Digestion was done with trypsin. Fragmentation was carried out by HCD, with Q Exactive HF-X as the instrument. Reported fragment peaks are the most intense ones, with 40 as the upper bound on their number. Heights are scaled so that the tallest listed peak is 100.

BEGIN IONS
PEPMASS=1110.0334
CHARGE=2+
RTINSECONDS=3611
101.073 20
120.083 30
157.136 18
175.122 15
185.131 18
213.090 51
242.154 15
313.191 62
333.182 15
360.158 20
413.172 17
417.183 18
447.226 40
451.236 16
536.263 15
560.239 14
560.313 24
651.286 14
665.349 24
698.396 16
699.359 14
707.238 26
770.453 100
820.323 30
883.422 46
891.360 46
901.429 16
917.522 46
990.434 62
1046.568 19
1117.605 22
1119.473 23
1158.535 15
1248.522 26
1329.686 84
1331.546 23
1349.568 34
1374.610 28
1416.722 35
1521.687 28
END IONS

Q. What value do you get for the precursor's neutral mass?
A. Applying (m/z − 1.00728) × 2 yields 2218.052 Da.

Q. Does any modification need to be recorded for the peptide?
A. Yes - oxidation on W13.

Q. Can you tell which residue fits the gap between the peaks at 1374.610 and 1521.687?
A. The spacing comes out at 147.077. That corresponds to phenylalanine (F), residue mass 147.068.

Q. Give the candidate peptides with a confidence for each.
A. AIQLSNAFTDQEW(+15.99)TFFER - 90%

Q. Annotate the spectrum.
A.
Q immonium: 101.073
F immonium: 120.083
a2: 157.136
y1: 175.122
b2: 185.131
b3: 313.191
y3: 451.236
b7: 698.396
y5: 699.359
y6-H2O: 883.422
y6: 901.429
y8: 1158.535
y10: 1374.610
y11: 1521.687

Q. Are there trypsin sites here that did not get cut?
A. Zero missed sites.

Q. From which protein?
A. 2,3-bisphosphoglycerate-independent phosphoglycerate mutase (gpmI, A0A2R7ZYQ7, Carnobacterium divergens), residues 264 to 281.

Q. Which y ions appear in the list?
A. y1, y3, y5, y6, y8, y10 and y11.